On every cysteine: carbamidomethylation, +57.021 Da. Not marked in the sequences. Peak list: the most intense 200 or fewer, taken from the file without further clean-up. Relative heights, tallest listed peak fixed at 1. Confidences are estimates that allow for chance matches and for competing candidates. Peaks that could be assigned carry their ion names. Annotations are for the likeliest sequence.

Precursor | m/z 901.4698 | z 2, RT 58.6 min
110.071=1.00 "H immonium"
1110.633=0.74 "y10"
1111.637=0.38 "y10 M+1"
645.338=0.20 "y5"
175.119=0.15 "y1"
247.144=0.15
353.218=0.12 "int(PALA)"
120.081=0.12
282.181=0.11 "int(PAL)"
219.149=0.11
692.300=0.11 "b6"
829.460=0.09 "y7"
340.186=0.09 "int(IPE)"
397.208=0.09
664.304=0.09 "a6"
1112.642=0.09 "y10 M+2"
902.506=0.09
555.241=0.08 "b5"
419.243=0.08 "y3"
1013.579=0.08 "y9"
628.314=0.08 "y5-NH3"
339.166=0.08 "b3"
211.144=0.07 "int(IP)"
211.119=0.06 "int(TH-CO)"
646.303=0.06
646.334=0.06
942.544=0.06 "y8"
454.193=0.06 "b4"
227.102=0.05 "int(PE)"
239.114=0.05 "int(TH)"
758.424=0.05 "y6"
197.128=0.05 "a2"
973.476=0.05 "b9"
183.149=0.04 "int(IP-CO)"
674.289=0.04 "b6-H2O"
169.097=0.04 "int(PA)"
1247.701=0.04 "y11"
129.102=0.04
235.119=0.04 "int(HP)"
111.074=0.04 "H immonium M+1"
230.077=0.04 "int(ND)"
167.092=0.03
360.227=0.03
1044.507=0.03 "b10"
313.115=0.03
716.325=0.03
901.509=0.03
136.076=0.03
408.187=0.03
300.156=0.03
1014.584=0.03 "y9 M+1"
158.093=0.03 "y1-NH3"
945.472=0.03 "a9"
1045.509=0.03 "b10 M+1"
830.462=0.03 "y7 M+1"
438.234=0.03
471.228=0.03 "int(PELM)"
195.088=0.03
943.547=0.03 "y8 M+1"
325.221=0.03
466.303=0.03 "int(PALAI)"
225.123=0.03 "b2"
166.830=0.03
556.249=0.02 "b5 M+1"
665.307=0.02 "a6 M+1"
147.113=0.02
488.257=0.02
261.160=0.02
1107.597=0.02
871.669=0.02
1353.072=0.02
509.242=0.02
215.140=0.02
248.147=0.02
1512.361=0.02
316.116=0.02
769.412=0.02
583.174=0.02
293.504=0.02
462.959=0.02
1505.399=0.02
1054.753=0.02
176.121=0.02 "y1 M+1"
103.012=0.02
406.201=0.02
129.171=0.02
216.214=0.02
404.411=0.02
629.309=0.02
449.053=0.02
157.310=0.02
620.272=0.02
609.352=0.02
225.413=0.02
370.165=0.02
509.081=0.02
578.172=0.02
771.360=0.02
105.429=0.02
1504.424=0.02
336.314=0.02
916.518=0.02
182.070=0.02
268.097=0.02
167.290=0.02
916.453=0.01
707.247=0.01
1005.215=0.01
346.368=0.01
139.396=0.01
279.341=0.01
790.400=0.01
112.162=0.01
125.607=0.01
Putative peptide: (-17.03)-QLNDTHPALAIPELMR
Probability: 99%
PTMs: cyclisation to pyroglutamate on the N-terminus
Formula: C79H128N22O24S
Precursor error: +3.2 ppm
Intensity explained: 71%
Source protein: Glycogen phosphorylase, liver form (PYGL, P06737)
Residues: 337-352
Taxon: Homo sapiens
Observed mass: 1800.925 Da
Residues the ladder does not order: Q1-L2, P12-E13, L14-M15

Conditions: Derived from Homo sapiens. Ions fragmented via HCD.